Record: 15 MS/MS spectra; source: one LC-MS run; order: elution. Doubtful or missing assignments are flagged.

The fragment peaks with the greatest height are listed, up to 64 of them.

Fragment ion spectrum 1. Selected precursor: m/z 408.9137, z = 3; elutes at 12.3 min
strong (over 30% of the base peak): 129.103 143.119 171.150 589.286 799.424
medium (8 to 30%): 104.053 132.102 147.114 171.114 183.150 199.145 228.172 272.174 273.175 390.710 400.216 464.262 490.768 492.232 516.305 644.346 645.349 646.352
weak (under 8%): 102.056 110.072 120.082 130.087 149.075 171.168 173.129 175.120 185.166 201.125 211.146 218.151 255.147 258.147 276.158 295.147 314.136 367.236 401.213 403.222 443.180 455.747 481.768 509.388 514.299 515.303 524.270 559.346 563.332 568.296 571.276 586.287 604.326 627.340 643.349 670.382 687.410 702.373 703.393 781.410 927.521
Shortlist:
1) VVVKPLPSEEK (firm)
Modified residues: none; Calculated mass: 1223.7125 Da; Error: +5.5 ppm; Bonds covered: 9 of 10; Precursor neutral mass: 1223.719 Da
Fragment ions: 102.056 imm(E), 129.103 y1-18, 130.087 y1-17, 147.114 y1, 171.150 a2, 199.145 b2, 258.147 y2-18, 276.158 y2, 295.147 y5^2, 314.136 internal-PSE, 400.216 y7^2, 443.180 internal-PSEE, 455.747 y8-17^2, 464.262 y8^2, 492.232 y4, 563.332 y10^2, 571.276 y5-18, 589.286 y5, 702.373 y6, 781.410 y7-18, 799.424 y7, 927.521 y8

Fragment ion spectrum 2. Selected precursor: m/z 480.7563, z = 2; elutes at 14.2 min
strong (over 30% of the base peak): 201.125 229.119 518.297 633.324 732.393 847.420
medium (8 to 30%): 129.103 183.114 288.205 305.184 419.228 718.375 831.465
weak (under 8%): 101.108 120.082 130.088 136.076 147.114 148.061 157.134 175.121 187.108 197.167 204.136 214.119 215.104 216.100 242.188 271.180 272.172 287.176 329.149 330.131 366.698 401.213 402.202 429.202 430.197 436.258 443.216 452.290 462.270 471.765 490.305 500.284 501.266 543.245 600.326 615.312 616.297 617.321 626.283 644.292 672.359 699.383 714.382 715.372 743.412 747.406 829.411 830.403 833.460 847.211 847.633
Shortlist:
1) IDVDVNTGK (firm)
Modified residues: none; Calculated mass: 959.4924 Da; Error: +5.9 ppm; Bonds covered: 8 of 8; Precursor neutral mass: 959.498 Da
Fragment ions: 101.108 imm(K), 129.103 y1-18, 130.088 y1-17, 147.114 y1, 187.108 y2-17, 201.125 a2, 204.136 y2, 214.119 internal-VN, 215.104 internal-DV, 216.100 internal-NT, 229.119 b2, 287.176 y3-18, 305.184 y3, 329.149 internal-DVN, 330.131 internal-DVD, 366.698 y7^2, 401.213 y4-18, 402.202 y4-17, 419.228 y4, 429.202 internal-DVDV, 430.197 internal-DVNT, 443.216 b4, 500.284 y5-18, 501.266 y5-17, 518.297 y5, 615.312 y6-18, 616.297 y6-17, 633.324 y6, 714.382 y7-18, 715.372 y7-17, 732.393 y7, 829.411 y8-18, 847.420 y8

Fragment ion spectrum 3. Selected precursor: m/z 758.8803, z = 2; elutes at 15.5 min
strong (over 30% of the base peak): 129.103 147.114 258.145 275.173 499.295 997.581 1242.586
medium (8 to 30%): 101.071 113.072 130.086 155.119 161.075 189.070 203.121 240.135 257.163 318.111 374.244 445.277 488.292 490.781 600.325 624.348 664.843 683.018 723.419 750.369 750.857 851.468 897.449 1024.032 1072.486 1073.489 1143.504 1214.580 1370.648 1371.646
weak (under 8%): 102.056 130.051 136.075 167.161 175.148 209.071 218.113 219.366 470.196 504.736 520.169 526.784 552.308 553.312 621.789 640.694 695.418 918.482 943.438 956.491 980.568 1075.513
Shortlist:
1) GMESDPRGLEAVQK (firm)
Modified residues: none; Calculated mass: 1515.7351 Da; Error: +7.2 ppm; Bonds covered: 8 of 13; Precursor neutral mass: 1515.746 Da
Fragment ions: 101.071 imm(Q), 102.056 imm(E), 129.103 y1-18, 130.086 y1-17, 147.114 y1, 161.075 a2, 189.070 b2, 257.163 y2-18, 258.145 y2-17, 275.173 y2, 318.111 b3, 374.244 y3, 445.277 y4, 490.781 y9-17^2, 499.295 y9^2, 520.169 b5, 553.312 internal-PRGLE, 600.325 y11^2, 621.789 b12^2, 624.348 internal-PRGLEA, 664.843 y12^2, 750.369 precursor-17^2, 943.438 b9, 980.568 y9-17, 997.581 y9, 1072.486 b10, 1073.489 b10 M+1, 1143.504 b11, 1242.586 b12, 1370.648 b13, 1371.646 b13 M+1

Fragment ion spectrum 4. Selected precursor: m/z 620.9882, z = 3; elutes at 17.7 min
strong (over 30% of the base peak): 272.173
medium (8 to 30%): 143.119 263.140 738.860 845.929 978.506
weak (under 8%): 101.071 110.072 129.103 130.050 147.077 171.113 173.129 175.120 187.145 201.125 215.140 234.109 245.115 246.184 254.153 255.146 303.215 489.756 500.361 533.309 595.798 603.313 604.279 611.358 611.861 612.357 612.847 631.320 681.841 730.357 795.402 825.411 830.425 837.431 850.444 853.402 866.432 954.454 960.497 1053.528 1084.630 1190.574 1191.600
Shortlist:
1) GITINTAHVEYETEKR (firm)
Modified residues: none; Calculated mass: 1859.9377 Da; Error: +2.7 ppm; Bonds covered: 12 of 15; Precursor neutral mass: 1859.943 Da
Fragment ions: 110.072 imm(H), 143.119 a2, 171.113 b2, 175.120 y1, 254.153 b3-18, 303.215 y2, 533.309 y4, 595.798 y9^2, 631.320 y10^2, 681.841 y11^2, 730.357 y12-17^2, 738.860 y12^2, 795.402 y13^2, 825.411 y6, 845.929 y14^2, 954.454 y7, 1053.528 y8, 1190.574 y9

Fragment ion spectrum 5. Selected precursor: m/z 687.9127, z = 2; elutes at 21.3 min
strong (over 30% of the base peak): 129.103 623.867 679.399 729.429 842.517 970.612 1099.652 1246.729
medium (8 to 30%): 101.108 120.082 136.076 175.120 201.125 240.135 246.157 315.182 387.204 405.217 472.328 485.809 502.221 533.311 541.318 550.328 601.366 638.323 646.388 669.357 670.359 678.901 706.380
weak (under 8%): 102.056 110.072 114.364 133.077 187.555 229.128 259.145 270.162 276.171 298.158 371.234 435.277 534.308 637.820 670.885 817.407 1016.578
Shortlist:
1) KFEKLQEIIAR (firm)
Modified residues: none; Calculated mass: 1373.8031 Da; Error: +5.6 ppm; Bonds covered: 10 of 10; Precursor neutral mass: 1373.811 Da
Fragment ions: 101.108 a1, 102.056 imm(E), 120.082 imm(F), 175.120 y1, 229.128 y2-17, 246.157 y2, 259.145 b2-17, 276.171 b2, 315.182 b5-17^2, 371.234 internal-EKL, 387.204 b3-18, 405.217 b3, 472.328 y4, 485.809 y8^2, 533.311 b4, 541.318 y9-18^2, 550.328 y9^2, 601.366 y5, 623.867 y10^2, 646.388 b5, 678.901 precursor-18^2, 679.399 precursor-17^2, 729.429 y6, 842.517 y7, 970.612 y8, 1016.578 b8, 1099.652 y9, 1246.729 y10

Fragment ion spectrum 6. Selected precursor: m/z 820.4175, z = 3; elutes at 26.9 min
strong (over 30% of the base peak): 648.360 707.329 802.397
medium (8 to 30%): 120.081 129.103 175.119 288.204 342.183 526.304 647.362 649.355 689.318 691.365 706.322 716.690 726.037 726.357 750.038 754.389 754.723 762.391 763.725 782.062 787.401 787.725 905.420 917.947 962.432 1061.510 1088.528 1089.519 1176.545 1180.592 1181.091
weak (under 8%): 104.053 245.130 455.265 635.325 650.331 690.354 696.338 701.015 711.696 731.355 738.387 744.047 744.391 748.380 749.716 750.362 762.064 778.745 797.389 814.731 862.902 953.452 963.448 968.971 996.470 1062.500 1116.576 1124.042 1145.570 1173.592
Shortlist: none found
Precursor neutral mass: 2458.231 Da

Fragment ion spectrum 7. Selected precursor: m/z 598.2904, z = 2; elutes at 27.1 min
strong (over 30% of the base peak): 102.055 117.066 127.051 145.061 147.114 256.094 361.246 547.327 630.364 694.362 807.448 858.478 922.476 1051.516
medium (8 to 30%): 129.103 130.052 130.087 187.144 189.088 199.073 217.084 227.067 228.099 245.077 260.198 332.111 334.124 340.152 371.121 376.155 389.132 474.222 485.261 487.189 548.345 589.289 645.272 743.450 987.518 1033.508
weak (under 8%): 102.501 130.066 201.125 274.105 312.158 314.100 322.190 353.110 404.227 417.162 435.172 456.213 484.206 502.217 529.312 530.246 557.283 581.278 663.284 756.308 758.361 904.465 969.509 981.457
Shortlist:
1) GSEDIM(ox)WTIK (firm)
Modified residues: oxidation on M6; Calculated mass: 1194.5591 Da; Error: +6.0 ppm; Bonds covered: 8 of 9; Precursor neutral mass: 1194.566 Da
Fragment ions: 102.055 imm(E), 117.066 a2, 127.051 b2-18, 129.103 y1-18, 130.087 y1-17, 145.061 b2, 147.114 y1, 189.088 internal-SE-28, 199.073 internal-SE-18, 217.084 internal-SE, 227.067 internal-ED-18, 245.077 internal-ED, 256.094 b3-18, 260.198 y2, 274.105 b3, 314.100 internal-SED-18, 332.111 internal-SED, 334.124 internal-M(ox)W, 361.246 y3, 371.121 b4-18, 376.155 internal-DIM(ox), 389.132 b4, 404.227 y6^2, 417.162 internal-M(ox)WT-18, 435.172 internal-M(ox)WT, 474.222 a5, 484.206 b5-18, 502.217 b5, 529.312 y4-18, 547.327 y4, 589.289 precursor-18^2, 630.364 y5-64, 694.362 y5, 743.450 y6-64, 807.448 y6, 858.478 y7-64, 904.465 y7-18, 922.476 y7, 987.518 y8-64, 1033.508 y8-18, 1051.516 y8

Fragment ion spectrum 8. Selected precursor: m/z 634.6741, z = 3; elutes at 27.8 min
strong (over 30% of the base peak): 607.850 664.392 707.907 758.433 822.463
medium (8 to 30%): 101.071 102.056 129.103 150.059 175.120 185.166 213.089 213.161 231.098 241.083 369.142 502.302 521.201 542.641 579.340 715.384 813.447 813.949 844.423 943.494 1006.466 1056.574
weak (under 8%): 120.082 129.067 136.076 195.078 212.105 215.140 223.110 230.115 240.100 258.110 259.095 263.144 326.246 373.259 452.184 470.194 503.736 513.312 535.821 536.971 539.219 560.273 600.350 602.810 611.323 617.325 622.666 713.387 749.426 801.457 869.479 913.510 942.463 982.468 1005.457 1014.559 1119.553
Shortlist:
1) EEQTSLGSIRIADEVVR (firm)
Modified residues: none; Calculated mass: 1900.9854 Da; Error: +7.9 ppm; Bonds covered: 12 of 16; Precursor neutral mass: 1901.000 Da
Fragment ions: 101.071 imm(Q), 102.056 a1, 175.120 y1, 212.105 internal-QT-18, 230.115 internal-QT, 231.098 a2, 240.100 internal-EQ-18, 241.083 b2-18, 258.110 internal-EQ, 259.095 b2, 369.142 b3-18, 373.259 y3, 470.194 b4-18, 502.302 y4, 535.821 y9^2, 579.340 y10^2, 607.850 y11^2, 617.325 y5, 664.392 y12^2, 707.907 y13^2, 749.426 y14-18^2, 758.433 y14^2, 801.457 y7, 813.949 y15-17^2, 822.463 y15^2

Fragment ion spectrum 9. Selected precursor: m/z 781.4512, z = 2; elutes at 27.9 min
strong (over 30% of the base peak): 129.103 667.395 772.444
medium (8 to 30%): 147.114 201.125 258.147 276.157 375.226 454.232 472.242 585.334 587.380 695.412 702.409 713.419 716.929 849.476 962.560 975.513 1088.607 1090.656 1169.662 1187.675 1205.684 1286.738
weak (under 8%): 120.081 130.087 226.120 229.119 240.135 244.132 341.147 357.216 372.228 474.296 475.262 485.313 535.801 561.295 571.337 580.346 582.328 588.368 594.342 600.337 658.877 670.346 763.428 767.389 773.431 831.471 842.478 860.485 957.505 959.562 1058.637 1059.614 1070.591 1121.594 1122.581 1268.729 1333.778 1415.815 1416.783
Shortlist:
1) EVKDKIFDLVVEK (firm)
Modified residues: none; Calculated mass: 1560.8763 Da; Error: +7.4 ppm; Bonds covered: 12 of 12; Precursor neutral mass: 1560.888 Da
Fragment ions: 120.081 imm(F), 129.103 y1-18, 130.087 y1-17, 147.114 y1, 201.125 a2, 229.119 b2, 244.132 internal-KD, 258.147 y2-18, 276.157 y2, 357.216 b3, 372.228 internal-KDK, 375.226 y3, 454.232 b4-18, 472.242 b4, 474.296 y4, 485.313 internal-KDKI, 535.801 b9-18^2, 582.328 b5-18, 585.334 b10-18^2, 587.380 y5, 594.342 b10^2, 600.337 b5, 658.877 y11-17^2, 667.395 y11^2, 695.412 b6-18, 702.409 y6, 713.419 b6, 716.929 y12^2, 772.444 precursor-18^2, 831.471 y7-18, 842.478 b7-18, 849.476 y7, 860.485 b7, 957.505 b8-18, 962.560 y8, 975.513 b8, 1070.591 b9-18, 1088.607 b9, 1090.656 y9, 1169.662 b10-18, 1187.675 b10, 1205.684 y10, 1268.729 b11-18, 1286.738 b11, 1333.778 y11, 1415.815 y12-17

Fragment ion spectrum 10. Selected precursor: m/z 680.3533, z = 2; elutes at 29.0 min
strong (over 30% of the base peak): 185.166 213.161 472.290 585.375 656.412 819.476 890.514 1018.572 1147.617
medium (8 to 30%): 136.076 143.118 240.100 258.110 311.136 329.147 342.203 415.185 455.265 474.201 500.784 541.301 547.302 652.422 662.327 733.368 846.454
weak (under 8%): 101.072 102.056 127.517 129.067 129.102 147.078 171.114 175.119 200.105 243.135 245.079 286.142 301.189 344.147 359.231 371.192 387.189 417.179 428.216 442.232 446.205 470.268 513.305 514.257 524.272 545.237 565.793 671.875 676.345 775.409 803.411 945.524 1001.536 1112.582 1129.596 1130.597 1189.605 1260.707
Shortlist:
1) AVDEVLADPAGFR (good)
Modified residues: none; Calculated mass: 1358.6830 Da; Error: +6.6 ppm; Bonds covered: 8 of 12; Precursor neutral mass: 1358.692 Da
Fragment ions: 102.056 imm(E), 143.118 a2, 171.114 b2, 175.119 y1, 286.142 b3, 387.189 a4, 415.185 b4, 514.257 b5, 547.302 y5, 662.327 y6, 733.368 y7, 846.454 y8, 945.524 y9, 1189.605 y11

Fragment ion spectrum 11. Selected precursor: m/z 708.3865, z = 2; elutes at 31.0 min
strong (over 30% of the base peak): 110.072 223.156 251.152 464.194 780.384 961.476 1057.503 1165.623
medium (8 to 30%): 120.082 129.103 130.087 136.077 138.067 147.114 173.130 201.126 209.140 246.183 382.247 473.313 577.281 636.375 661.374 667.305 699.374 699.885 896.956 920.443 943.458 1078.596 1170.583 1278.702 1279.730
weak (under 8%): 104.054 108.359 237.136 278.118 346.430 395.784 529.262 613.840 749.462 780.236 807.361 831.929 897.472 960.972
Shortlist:
1) HLSAEEIYNLVK (firm)
Modified residues: none; Calculated mass: 1414.7456 Da; Error: +9.0 ppm; Bonds covered: 9 of 11; Precursor neutral mass: 1414.758 Da
Fragment ions: 110.072 imm(H), 129.103 y1-18, 130.087 y1-17, 136.077 imm(Y), 147.114 y1, 173.130 internal-LS-28, 201.126 internal-LS, 223.156 a2, 246.183 y2, 251.152 b2, 278.118 internal-YN, 473.313 y4, 529.262 b9^2, 577.281 b10-17^2, 636.375 y5, 667.305 b6, 699.374 precursor-18^2, 749.462 y6, 943.458 b8, 1057.503 b9, 1078.596 y9, 1165.623 y10, 1170.583 b10, 1278.702 y11

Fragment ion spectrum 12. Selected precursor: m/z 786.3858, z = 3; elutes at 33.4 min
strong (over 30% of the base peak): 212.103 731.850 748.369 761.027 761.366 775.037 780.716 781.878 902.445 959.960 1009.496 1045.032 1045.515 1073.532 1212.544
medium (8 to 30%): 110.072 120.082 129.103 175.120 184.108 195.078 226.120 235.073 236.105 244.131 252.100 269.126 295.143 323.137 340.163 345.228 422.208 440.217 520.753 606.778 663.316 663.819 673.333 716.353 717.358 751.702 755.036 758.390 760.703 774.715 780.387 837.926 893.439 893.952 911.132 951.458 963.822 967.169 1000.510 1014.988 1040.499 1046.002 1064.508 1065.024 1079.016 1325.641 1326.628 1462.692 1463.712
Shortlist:
1) NPGAVDEIVHLGDHWNEEGLR (firm)
Modified residues: none; Calculated mass: 2356.1196 Da; Error: +6.8 ppm; Bonds covered: 14 of 20; Precursor neutral mass: 2356.136 Da
Fragment ions: 110.072 imm(H), 175.120 y1, 184.108 a2, 195.078 b2-17, 212.103 b2, 226.120 internal-PGA, 252.100 b3-17, 269.126 b3, 323.137 b4-17, 340.163 b4, 345.228 y3, 422.208 b5-17, 440.217 internal-PGAVD, 520.753 y8^2, 606.778 y10^2, 663.316 y11^2, 663.819 y11^2 M+1, 717.358 y6, 731.850 y12^2, 748.369 y20^3, 780.387 precursor-18^3, 780.716 precursor-17^3, 837.926 y14^2, 893.439 y15-18^2, 902.445 y15^2, 951.458 y16-17^2, 959.960 y16^2, 1009.496 y17^2, 1040.499 y8, 1073.532 y19^2, 1212.544 y10, 1325.641 y11, 1462.692 y12

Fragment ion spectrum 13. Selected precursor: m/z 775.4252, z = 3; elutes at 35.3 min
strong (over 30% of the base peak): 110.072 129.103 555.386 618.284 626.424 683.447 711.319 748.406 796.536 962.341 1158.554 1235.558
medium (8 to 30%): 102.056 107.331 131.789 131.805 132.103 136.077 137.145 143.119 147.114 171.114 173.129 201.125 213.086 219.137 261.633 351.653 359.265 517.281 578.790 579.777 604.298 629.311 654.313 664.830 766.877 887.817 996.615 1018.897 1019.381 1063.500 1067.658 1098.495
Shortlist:
1) GKMVTSPDEAAAVAAEIGAPVVIK (good)
Modified residues: none; Calculated mass: 2323.2457 Da; Error: +3.5 ppm; Bonds covered: 10 of 23; Precursor neutral mass: 2323.254 Da
Fragment ions: 102.056 imm(E), 129.103 y1-18, 147.114 y1, 359.265 y3, 517.281 b5, 555.386 y5, 579.777 b12^2, 626.424 y6, 629.311 b13^2, 664.830 b14^2, 683.447 y7, 796.536 y8, 996.615 y10, 1067.658 y11, 1158.554 b12

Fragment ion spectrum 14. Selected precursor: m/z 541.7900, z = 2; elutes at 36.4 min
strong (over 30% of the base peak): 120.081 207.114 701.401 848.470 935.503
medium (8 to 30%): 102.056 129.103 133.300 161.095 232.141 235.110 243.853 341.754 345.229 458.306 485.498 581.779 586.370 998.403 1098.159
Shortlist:
1) FSFDQIIGR (firm)
Modified residues: none; Calculated mass: 1081.5556 Da; Error: +9.0 ppm; Bonds covered: 7 of 8; Precursor neutral mass: 1081.565 Da
Fragment ions: 120.081 imm(F), 207.114 a2, 232.141 y2, 235.110 b2, 345.229 y3, 458.306 y4, 586.370 y5, 701.401 y6, 848.470 y7, 935.503 y8

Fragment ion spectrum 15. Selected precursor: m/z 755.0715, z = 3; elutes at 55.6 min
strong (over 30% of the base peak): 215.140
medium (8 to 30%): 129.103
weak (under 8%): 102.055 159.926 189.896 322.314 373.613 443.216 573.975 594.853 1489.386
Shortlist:
1) TLLTIINARDRYTFGHSER (tentative)
Precursor neutral mass: 2262.193 Da
Fragment ions: 102.055 imm(E), 215.140 b2

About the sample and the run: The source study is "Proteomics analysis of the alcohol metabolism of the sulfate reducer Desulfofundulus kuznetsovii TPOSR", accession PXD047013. The sample derives from Desulfofundulus sp. TPOSR. Recorded for this sample: strain: TPOSR (DSM 110707); genome: GCF_011393055.1; material: cells; time: mid-exponential phase. Proteins were subjected to digestion with trypsin. Fragmentation by HCD; spectra measured on Orbitrap Exploris 480.